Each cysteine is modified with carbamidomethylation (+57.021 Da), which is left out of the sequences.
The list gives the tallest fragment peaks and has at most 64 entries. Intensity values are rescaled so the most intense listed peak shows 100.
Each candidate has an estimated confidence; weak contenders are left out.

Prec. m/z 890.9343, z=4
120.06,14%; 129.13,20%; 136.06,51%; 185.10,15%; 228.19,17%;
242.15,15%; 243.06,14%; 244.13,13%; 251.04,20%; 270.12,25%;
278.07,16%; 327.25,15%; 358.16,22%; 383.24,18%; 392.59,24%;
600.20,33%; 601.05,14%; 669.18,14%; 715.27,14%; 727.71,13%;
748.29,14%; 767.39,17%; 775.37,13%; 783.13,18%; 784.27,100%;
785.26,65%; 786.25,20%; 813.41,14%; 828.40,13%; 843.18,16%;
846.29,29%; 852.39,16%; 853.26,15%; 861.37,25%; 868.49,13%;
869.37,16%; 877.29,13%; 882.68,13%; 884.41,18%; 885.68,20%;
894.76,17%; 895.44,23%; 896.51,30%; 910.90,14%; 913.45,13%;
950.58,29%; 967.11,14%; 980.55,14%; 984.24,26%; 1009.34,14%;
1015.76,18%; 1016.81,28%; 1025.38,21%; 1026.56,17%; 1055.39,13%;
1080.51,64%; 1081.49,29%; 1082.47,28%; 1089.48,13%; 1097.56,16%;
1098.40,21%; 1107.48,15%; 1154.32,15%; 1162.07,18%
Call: NKDPSQILEEMEKIDEMEYNVLQPSPLNEK 99%
Modified residues: none
Molecular formula: C153H246N38O55S2
Calculated monoisotopic mass: 3559.7062 Da
Error: +0.5 ppm
Intensity explained: 40%
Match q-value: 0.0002
From protein: EG:100G10.1 protein (EG:100G10.1, O76861)
Observed mass: 3559.708 Da
Peak annotations: y7 (784.27), y7+i (785.26), b18^2 (1080.51), immonium Y (136.06), y5 (600.20), y21^3 or b21^3 (846.29), b16^2 (950.58), y7^2 or b7^2 (392.59), b3 (358.16), b9 or y9 (1025.38), b17^2 (1015.76), b19^2 (1162.07), b4^2 (228.19), y10-NH3 (1107.48), y5+i (601.05), y6-H2O (669.18), b14^2 (828.40)

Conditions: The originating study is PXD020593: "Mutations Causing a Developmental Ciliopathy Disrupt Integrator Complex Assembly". Species listed for the study: Drosophila melanogaster and Homo sapiens. The digest was prepared with trypsin. Data acquired on Orbitrap Fusion. Fragment m/z values are accurate only to about 0.5.